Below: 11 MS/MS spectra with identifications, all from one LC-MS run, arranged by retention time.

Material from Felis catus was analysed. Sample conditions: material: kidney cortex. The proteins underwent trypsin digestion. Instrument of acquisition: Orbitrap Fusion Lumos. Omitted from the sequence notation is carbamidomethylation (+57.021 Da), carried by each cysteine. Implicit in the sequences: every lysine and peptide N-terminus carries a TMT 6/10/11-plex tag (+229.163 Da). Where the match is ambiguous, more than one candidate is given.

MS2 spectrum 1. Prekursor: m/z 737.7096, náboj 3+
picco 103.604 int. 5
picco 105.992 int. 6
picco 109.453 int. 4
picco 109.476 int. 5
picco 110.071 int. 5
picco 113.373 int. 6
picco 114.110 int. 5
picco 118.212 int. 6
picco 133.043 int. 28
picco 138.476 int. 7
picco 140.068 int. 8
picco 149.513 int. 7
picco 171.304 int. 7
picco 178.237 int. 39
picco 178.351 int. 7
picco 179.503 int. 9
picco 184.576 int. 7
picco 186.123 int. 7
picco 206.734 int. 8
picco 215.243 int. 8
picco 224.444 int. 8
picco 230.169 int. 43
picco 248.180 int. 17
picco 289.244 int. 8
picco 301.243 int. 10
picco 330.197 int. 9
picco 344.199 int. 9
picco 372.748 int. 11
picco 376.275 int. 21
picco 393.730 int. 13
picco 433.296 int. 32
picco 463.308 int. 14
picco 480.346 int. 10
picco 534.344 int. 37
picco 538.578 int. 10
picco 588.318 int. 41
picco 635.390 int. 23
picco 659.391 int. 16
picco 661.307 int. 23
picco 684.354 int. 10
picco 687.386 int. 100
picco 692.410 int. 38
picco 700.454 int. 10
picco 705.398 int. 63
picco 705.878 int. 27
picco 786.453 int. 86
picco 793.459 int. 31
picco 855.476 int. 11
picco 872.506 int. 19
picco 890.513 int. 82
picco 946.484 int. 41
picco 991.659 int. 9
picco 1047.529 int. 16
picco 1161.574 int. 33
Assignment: TQEVVCTNCPTGTTGK (almost certain)
Modifications: only the fixed ones
Theoretical neutral mass: 2210.1077 Da
Species: Felis catus
Interpreted peaks:
133.04  Imm-C(cam)
230.17  whole tag
376.28  y1
433.30  y2
534.34  y3
588.32  b3
635.39  y4
659.39  a4
687.39  b4
692.41  y5
786.45  b5
793.46  y6
872.51  y7-H2O
890.51  y7
946.48  b6
1047.53  b7
1161.57  b8

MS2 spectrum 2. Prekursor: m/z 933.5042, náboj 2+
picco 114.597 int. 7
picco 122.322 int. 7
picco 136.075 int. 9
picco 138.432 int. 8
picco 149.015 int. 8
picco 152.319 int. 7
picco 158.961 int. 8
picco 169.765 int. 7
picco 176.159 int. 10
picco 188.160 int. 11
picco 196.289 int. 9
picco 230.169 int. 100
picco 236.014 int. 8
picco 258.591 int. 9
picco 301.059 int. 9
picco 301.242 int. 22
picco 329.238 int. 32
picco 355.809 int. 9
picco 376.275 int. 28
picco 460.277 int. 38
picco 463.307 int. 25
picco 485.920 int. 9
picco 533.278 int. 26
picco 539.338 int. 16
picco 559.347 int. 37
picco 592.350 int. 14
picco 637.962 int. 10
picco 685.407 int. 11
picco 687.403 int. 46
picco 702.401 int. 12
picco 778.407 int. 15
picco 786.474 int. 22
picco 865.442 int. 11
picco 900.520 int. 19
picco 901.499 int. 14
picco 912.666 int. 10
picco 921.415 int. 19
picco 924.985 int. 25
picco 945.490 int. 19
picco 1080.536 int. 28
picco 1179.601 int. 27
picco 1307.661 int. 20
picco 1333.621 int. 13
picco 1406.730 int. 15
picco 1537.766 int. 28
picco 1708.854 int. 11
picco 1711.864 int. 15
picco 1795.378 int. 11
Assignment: VMVQVNTSGEESK (almost certain)
Modifications: only the fixed ones
Theoretical neutral mass: 1864.9970 Da
Species: Felis catus
Interpreted peaks:
230.17  whole tag
301.24  a1
329.24  b1
376.28  y1
460.28  b2
463.31  y2
559.35  b3
592.35  y3
687.40  b4
778.41  y5
786.47  b5
865.44  y6
900.52  b6
924.99  p-NH3++
1080.54  y8
1179.60  y9
1307.66  y10
1406.73  y11
1537.77  y12

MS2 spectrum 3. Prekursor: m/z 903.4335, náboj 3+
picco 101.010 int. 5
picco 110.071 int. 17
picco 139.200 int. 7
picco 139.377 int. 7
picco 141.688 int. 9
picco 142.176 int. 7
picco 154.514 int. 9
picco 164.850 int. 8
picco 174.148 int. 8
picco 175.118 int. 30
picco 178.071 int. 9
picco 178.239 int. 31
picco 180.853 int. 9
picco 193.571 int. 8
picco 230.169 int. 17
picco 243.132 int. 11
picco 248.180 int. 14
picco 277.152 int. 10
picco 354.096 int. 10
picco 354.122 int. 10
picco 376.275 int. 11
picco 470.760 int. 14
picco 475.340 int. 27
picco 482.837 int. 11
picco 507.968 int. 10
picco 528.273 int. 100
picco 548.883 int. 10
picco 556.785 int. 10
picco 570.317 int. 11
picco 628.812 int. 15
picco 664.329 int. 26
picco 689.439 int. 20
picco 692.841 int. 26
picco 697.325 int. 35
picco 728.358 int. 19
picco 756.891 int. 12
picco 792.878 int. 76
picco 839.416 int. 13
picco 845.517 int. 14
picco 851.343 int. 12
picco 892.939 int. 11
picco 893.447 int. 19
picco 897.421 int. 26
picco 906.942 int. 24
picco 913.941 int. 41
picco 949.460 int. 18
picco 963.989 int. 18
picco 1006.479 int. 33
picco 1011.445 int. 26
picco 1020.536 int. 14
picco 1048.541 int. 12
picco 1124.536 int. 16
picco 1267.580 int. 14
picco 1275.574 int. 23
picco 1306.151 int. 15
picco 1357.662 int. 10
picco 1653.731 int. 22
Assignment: GSGRPAGGADGSGAGAELEANPFYDR (almost certain)
Modifications: only the fixed ones
Theoretical neutral mass: 2707.2789 Da
Species: Felis catus
Interpreted peaks:
175.12  y1
230.17  whole tag
243.13  int(EL)
470.76  b9++
528.27  b10++
556.79  b11++
570.32  b4-NH3
628.81  b13++
664.33  b14++
692.84  b15++
697.33  y5
728.36  b16++
792.88  b17++
897.42  p-H2O+++
913.94  b19++
949.46  b20++
1006.48  b21++
1011.45  y8
1124.54  y9
1267.58  b25++
1653.73  y16

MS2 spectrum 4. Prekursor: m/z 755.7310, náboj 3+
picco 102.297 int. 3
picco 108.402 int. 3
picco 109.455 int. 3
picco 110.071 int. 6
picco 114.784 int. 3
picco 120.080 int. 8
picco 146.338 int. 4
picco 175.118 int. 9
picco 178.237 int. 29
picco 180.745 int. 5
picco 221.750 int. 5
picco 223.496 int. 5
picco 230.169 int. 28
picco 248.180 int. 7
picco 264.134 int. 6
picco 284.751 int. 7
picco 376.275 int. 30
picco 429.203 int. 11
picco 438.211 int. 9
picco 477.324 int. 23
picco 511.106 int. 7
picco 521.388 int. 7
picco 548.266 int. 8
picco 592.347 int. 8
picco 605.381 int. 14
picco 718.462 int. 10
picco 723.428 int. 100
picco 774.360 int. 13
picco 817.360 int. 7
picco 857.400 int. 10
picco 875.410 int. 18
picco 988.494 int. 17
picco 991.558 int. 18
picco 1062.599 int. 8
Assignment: ACSPETLSQASADLQTK (almost certain)
Modifications: only the fixed ones
Theoretical neutral mass: 2264.1724 Da
Species: Felis catus
Interpreted peaks:
230.17  whole tag
376.28  y1
477.32  y2
548.27  b3
605.38  y3
718.46  y4
774.36  b5
857.40  b6-H2O
875.41  b6
988.49  b7
991.56  y7
1062.60  y8

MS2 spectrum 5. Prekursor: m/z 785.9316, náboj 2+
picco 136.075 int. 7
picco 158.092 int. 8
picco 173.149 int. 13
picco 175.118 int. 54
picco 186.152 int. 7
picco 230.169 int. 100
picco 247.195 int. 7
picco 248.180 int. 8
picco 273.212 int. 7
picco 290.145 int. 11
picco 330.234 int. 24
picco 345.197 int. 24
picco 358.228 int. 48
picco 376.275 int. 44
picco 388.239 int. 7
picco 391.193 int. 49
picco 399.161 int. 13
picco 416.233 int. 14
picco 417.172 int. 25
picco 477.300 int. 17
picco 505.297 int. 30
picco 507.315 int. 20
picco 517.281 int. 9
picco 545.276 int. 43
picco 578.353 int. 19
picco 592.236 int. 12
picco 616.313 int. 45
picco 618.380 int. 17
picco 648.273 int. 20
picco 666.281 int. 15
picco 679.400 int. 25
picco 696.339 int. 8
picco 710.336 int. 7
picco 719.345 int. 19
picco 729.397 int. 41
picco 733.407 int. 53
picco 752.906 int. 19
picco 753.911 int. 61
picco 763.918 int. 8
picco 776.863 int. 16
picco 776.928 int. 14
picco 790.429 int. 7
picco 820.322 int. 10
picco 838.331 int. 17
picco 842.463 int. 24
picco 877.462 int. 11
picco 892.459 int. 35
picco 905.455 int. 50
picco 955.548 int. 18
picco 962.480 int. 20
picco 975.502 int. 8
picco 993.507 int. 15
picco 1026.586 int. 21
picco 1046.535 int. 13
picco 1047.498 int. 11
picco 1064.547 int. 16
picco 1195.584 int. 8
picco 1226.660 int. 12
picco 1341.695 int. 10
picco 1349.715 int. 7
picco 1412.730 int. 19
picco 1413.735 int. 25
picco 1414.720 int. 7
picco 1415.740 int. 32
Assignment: DAEALYTAMK (almost certain)
Modifications: only the fixed ones
Theoretical neutral mass: 1569.8478 Da
Species: Felis catus
Interpreted peaks:
136.08  Imm-Y
230.17  whole tag
345.20  b1
376.28  y1
388.24  a2
416.23  b2
507.32  y2
517.28  a3
545.28  b3
578.35  y3
616.31  b4
679.40  y4
729.40  b5
776.93  p-H2O++
842.46  y5
892.46  b6
955.55  y6
975.50  b7-H2O
993.51  b7
1026.59  y7
1046.54  b8-H2O
1064.55  b8
1195.58  b9
1226.66  y9

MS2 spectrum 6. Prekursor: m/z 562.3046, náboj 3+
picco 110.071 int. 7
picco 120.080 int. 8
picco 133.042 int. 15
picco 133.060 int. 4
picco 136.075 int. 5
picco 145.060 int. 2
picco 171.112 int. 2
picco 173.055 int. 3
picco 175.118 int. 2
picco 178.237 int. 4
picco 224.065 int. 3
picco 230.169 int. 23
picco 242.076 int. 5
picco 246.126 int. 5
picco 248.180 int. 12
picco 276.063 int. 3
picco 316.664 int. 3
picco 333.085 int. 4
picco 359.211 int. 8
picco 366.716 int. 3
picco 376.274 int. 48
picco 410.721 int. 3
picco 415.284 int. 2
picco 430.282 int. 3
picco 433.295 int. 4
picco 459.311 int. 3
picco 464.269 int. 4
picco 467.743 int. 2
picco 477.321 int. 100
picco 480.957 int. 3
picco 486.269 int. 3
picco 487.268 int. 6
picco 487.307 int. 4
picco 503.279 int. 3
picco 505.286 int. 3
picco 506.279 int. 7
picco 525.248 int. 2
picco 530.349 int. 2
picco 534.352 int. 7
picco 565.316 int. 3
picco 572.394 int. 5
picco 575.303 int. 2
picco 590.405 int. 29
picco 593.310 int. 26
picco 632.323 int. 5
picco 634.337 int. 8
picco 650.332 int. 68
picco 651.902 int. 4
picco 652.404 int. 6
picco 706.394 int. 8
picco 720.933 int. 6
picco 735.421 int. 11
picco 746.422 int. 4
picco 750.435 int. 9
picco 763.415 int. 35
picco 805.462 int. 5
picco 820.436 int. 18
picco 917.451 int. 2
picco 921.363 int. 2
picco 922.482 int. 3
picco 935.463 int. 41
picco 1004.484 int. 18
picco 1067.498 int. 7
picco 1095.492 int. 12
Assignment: EFSGLGDCLTK (almost certain)
Modifications: only the fixed ones
Theoretical neutral mass: 1683.8908 Da
Species: Felis catus
Interpreted peaks:
120.08  Imm-F
133.04  Imm-C(cam)
145.06  int(SG)
171.11  int(GL)
173.06  int(GD)
230.17  whole tag
276.06  int(DC)
333.09  int(GDC)
359.21  b1
366.72  y4-H2O++
376.27  y1
459.31  y2-H2O
477.32  y2
506.28  b2
565.32  a3
572.39  y3-H2O
575.30  b3-H2O
590.41  y3
593.31  b3
632.32  b4-H2O
650.33  b4
735.42  a5
750.44  y4
763.42  b5
820.44  b6
917.45  b7-H2O
922.48  y6
935.46  b7
1067.50  a8
1095.49  b8

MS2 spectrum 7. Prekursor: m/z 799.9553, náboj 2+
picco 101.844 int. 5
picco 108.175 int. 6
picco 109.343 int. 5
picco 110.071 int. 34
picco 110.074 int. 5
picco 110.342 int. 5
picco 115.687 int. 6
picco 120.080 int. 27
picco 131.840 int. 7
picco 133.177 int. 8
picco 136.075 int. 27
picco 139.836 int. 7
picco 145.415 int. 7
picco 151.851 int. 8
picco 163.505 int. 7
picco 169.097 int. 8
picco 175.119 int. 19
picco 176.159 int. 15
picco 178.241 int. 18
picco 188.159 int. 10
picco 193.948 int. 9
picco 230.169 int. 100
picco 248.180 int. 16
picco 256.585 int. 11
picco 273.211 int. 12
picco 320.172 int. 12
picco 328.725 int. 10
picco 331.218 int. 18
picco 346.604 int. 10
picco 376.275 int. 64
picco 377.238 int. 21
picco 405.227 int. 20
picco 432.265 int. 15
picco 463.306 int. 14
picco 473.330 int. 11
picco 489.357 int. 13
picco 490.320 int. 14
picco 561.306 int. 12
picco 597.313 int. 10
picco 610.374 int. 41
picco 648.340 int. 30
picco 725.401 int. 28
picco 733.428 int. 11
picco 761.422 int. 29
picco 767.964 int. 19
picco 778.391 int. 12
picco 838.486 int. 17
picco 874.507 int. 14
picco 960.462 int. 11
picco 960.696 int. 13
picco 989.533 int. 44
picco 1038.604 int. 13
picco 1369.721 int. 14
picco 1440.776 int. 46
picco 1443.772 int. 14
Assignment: TTESLIDFSK (almost certain)
Modifications: only the fixed ones
Theoretical neutral mass: 1597.8969 Da
Species: Felis catus
Interpreted peaks:
120.08  Imm-F
230.17  whole tag
331.22  b1
376.28  y1
432.27  b2
463.31  y2
561.31  b3
610.37  y3
648.34  b4
725.40  y4
733.43  a5
761.42  b5
838.49  y5
874.51  b6
989.53  b7
1038.60  y7

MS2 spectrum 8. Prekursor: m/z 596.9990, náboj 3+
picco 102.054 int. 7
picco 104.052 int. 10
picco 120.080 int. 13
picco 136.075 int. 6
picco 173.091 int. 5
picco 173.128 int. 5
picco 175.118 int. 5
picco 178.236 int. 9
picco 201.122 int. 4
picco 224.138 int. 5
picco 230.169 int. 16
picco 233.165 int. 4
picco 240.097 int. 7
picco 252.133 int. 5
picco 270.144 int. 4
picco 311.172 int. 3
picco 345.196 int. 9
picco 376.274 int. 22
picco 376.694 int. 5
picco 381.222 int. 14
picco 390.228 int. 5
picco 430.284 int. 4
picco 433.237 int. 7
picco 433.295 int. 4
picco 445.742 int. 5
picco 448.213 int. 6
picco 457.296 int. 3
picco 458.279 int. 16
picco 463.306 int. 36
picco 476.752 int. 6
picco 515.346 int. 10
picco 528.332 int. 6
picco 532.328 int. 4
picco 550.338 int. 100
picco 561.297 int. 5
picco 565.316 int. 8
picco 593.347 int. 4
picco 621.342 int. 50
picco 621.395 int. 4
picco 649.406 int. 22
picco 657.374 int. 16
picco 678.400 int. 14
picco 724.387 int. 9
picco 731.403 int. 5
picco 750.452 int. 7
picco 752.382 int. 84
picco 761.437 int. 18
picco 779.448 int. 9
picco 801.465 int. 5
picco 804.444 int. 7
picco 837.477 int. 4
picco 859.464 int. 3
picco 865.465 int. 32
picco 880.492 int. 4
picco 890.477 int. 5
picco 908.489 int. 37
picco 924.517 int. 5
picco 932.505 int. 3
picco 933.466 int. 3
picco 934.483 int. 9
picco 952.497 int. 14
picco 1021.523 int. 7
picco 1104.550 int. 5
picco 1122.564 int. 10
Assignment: DIYMLSSTVSSK (almost certain)
Modifications: only the fixed ones
Theoretical neutral mass: 1787.9745 Da
Species: Felis catus
Interpreted peaks:
104.05  Imm-M
136.08  Imm-Y
173.13  int(LS-CO)
201.12  int(LS)
230.17  whole tag
345.20  b1
376.27  y1
430.28  a2
458.28  b2
463.31  y2
532.33  y3-H2O
550.34  y3
593.35  a3
621.34  b3
649.41  y4
724.39  a4
750.45  y5
752.38  b4
837.48  y6
865.47  b5
924.52  y7
934.48  b6-H2O
952.50  b6
1021.52  b7-H2O
1122.56  b8-H2O

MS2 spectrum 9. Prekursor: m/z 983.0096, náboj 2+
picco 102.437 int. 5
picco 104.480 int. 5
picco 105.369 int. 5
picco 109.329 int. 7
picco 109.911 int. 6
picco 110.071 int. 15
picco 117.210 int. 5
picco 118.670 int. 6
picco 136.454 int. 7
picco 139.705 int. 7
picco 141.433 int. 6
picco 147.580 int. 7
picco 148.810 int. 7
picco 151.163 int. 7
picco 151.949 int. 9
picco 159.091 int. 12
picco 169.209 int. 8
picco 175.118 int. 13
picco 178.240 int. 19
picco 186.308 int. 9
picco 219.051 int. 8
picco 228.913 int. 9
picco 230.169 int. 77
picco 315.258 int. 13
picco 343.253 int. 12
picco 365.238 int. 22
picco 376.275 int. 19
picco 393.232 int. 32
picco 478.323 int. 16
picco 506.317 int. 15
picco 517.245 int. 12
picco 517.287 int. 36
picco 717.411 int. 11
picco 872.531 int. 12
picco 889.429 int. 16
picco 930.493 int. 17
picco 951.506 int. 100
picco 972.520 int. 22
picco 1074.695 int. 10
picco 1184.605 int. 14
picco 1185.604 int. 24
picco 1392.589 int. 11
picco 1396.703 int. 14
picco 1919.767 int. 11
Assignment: YIM(ox)QPDGLAVDWVGR (highly likely)
Modifications: oxidation on M3
Theoretical neutral mass: 1964.0029 Da
Species: Felis catus
Interpreted peaks:
159.09  Imm-W
175.12  y1
230.17  whole tag
365.24  a1
393.23  b1
478.32  a2
506.32  b2
517.29  y4
717.41  b4-CH4SO
972.52  y9
1184.61  y11

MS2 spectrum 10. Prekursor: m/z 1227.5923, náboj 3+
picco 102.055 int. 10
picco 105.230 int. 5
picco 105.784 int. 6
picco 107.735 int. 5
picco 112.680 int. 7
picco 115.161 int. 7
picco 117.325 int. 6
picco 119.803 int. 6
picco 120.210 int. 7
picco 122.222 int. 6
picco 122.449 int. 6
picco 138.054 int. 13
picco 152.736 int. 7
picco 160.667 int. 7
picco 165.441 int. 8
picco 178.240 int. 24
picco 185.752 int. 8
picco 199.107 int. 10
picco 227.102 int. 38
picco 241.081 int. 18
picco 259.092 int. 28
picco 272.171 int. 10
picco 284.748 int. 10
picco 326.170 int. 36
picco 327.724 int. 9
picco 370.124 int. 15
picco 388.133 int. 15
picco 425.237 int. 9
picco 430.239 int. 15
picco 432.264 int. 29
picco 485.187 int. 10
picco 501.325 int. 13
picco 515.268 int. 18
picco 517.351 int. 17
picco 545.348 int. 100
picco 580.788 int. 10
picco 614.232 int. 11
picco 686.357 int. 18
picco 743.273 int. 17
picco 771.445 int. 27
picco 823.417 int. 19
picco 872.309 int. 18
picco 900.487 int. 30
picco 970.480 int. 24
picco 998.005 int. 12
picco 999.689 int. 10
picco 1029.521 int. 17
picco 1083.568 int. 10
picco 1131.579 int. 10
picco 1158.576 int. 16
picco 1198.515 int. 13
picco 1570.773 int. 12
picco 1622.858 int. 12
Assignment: TTIPEEEEEEEAAPEVVVEEEIFHQQGTPR (highly likely)
Modifications: only the fixed ones
Theoretical neutral mass: 3679.7580 Da
Species: Felis catus
Interpreted peaks:
102.06  Imm-E
199.11  int(TP)
227.10  int(PE)
241.08  int(EE-H2O)
259.09  int(EE)
272.17  y2
326.17  int(PEV)
370.12  int(EEE-H2O)
388.13  int(EEE)
425.24  int(PEVV)
430.24  y4
432.26  b2
485.19  int(PEEE)
517.35  a3
545.35  b3
614.23  int(PEEEE)
686.36  y6
743.27  int(PEEEEE)
771.45  b5
823.42  y7
900.49  b6
970.48  y8
1029.52  b7
1083.57  y9
1158.58  b8

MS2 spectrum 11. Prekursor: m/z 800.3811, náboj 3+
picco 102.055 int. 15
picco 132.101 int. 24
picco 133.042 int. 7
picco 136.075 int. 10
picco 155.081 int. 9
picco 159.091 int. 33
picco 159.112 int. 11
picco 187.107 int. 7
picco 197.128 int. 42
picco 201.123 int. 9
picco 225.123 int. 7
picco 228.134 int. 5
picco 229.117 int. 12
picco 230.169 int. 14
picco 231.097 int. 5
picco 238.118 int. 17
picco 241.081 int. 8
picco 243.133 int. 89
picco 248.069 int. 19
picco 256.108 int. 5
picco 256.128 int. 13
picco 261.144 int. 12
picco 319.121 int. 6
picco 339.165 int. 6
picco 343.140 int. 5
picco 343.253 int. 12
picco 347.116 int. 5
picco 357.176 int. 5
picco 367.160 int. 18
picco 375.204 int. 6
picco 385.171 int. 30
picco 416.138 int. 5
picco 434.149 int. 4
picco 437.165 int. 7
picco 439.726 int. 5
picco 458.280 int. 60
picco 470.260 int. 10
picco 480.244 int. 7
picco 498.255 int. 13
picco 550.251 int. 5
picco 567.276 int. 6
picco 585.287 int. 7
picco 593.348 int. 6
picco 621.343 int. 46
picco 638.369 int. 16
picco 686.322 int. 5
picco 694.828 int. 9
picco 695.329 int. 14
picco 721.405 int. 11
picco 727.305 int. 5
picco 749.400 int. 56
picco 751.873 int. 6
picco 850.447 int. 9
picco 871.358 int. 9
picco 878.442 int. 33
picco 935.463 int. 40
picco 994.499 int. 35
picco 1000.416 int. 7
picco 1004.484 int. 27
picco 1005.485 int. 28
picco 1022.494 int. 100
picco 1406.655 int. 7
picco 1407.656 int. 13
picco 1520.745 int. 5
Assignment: LDYQEGSPGTEISCWSVEL (almost certain)
Modifications: only the fixed ones
Theoretical neutral mass: 2398.1201 Da
Species: Felis catus
Interpreted peaks:
102.06  Imm-E
132.10  y1
133.04  Imm-C(cam)
136.08  Imm-Y
155.08  int(PG)
159.09  Imm-W
159.11  int(SV-CO)
187.11  int(SV)
201.12  int(IS)
229.12  int(VE)
230.17  whole tag
231.10  int(TE)
238.12  int(PGT-H2O)
243.13  y2-H2O
248.07  int(SC)
256.13  int(PGT)
261.14  y2
319.12  int(CW-CO)
343.25  b1
347.12  int(CW)
385.17  int(PGTE)
416.14  int(SCW-H2O)
434.15  int(SCW)
458.28  b2
498.26  int(PGTEI)
585.29  int(PGTEIS)
593.35  a3
621.34  b3
721.41  a4
749.40  b4
850.45  a5
878.44  b5
935.46  b6
994.50  a7
1004.48  b7-H2O
1005.49  b7-H2O 13C
1022.49  b7
1406.66  b11